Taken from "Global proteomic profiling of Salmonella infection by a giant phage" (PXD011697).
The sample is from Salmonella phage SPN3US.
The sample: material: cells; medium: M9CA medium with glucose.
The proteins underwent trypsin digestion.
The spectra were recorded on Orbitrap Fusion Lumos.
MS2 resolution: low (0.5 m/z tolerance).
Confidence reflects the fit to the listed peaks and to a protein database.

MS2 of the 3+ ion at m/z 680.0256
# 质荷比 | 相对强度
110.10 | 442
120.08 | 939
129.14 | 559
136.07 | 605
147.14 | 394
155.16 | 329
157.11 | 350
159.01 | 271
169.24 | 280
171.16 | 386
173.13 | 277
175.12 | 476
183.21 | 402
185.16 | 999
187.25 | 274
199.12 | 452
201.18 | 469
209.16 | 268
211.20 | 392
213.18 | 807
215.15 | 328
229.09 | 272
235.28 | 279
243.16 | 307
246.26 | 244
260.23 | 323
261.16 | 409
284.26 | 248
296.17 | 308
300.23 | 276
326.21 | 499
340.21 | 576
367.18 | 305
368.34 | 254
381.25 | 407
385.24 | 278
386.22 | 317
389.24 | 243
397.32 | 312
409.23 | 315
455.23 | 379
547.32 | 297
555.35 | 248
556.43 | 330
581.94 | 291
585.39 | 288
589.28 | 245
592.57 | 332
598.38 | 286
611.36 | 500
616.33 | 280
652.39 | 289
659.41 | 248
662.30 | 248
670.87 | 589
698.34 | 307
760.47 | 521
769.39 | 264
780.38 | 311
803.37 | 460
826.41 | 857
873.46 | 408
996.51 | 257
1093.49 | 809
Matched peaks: y1 +K (147.14), y3 +GY (367.18), y5 +PF (611.36), y6 +S (698.34), y7 +A (769.39), y7(2+) (385.24), y8 +G (826.41), y10 +GL (996.51), y11 +P (1093.49), y11(2+) (547.32), b2 +LV (213.18), b3 +I (326.21), b4 +A (397.32), b7 +SGG (598.38), b15(2+) (670.87), y1-18 (129.14), a2 (185.16), Imm-F (120.08), Imm-Y (136.07)
Likeliest peptide: LVIASGGLSM[+15.9949]PGLGASPFGYK [0.99]
Calculated mass: 2037.0605 Da | Precursor mass error: -2.7 ppm | Matched intensity: 40% | Bond coverage: 12 of 20 | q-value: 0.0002